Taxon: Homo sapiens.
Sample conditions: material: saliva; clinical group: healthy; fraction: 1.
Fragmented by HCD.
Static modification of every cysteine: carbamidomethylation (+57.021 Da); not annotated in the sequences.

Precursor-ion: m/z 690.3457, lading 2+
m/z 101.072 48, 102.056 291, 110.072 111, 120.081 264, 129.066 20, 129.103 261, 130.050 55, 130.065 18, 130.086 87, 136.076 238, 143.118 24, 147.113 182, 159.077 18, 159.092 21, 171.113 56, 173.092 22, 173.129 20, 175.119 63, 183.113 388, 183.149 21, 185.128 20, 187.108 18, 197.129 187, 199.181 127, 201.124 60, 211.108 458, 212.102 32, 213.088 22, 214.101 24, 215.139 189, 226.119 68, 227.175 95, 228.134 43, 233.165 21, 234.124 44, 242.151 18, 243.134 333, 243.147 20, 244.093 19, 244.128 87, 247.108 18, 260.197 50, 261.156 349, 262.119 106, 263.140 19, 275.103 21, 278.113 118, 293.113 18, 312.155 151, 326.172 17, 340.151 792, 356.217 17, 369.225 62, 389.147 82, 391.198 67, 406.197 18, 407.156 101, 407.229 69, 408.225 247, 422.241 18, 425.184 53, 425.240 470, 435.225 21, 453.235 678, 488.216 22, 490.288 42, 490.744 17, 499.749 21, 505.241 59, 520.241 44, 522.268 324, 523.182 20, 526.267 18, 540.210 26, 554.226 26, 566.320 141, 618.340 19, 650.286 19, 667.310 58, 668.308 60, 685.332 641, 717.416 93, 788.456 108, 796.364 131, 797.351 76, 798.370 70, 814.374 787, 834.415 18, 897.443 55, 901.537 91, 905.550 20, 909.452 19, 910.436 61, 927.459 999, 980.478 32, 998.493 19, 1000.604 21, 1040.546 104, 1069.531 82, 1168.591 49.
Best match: [Gln->pyro-Glu]-QVEILEYNFNK
Confidence: 99%
PTMs: cyclisation to pyroglutamate on the N-terminus | Chemical formula: C64H94N14O20 | Cleavages seen: 9 of 10 | Protein match: Homeodomain-only protein (HOPX, Q9BPY8) | Protein positions: 13-23 | Organism: Homo sapiens
Identified fragments: 101.07 [immonium Q] | 102.06 [immonium E] | 120.08 [immonium F] | 129.10 [y1-H2O] | 130.09 [y1-NH3] | 136.08 [immonium Y] | 147.11 [y1] | 183.11 [a2] | 199.18 [internal IL-CO] | 211.11 [b2] | 215.14 [internal EI-CO] | 227.18 [internal IL] | 234.12 [internal NF-CO] | 243.13 [internal EI] | 243.15 [y2-H2O] | 244.13 [y2-NH3] | 261.16 [y2] | 262.12 [internal NF] | 275.10 [internal EY-H2O] | 278.11 [internal YN] | 293.11 [internal EY] | 312.16 [a3] | 340.15 [b3] | 356.22 [internal EIL] | 389.15 [internal EYN-H2O] | 391.20 [y3-NH3] | 406.20 [internal LEY] | 407.16 [internal EYN] | 408.23 [y3] | 425.18 [internal YNF] | 425.24 [a4] | 435.23 [b4-H2O] | 453.24 [b4] | 505.24 [y4-NH3] | 520.24 [internal LEYN] | 522.27 [y4] | 554.23 [internal EYNF] | 566.32 [b5] | 668.31 [y5-NH3] | 685.33 [y5] | 796.36 [y6-H2O] | 797.35 [y6-NH3] | 814.37 [y6] | 909.45 [y7-H2O] | 910.44 [y7-NH3] | 927.46 [y7] | 1040.55 [y8]